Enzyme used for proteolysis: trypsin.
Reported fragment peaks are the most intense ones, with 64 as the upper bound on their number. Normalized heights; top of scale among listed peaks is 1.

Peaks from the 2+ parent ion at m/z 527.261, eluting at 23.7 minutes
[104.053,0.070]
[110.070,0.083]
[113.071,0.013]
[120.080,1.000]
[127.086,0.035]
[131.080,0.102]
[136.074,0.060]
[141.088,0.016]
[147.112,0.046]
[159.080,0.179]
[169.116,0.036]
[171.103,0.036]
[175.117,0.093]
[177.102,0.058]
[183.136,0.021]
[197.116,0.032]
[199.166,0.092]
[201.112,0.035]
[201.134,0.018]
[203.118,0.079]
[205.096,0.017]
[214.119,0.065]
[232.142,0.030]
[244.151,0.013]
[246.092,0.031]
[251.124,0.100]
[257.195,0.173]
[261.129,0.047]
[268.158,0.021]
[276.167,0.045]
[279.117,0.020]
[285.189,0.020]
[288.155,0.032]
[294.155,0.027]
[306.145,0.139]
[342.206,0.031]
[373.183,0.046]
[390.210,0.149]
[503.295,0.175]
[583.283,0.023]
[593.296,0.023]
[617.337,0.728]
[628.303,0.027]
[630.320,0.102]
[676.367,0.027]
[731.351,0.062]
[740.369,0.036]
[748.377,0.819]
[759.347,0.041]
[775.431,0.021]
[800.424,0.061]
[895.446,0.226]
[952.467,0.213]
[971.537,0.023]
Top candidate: TGFMNLNTR
Reliability: 99%
Calculated monoisotopic mass: 1052.5073 Da
Bond coverage: 8 of 8
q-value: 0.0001
Precursor neutral mass: 1052.507 Da
Order taken from the database: none
Assigned peaks: y1 = 175.12 | y2 = 276.17 | y3 = 390.21 | y4 = 503.30 | y5 = 617.34 | y6 = 748.38 | y7 = 895.45 | y8 = 952.47 | b3 = 306.15 | y3-17 = 373.18 | y6-17 = 731.35 | a2 = 131.08 | int. GF-28 = 177.10 | int. GF = 205.10 | int. MN = 246.09 | int. FM-28 = 251.12 | int. FM = 279.12 | Imm-M = 104.05 | Imm-F = 120.08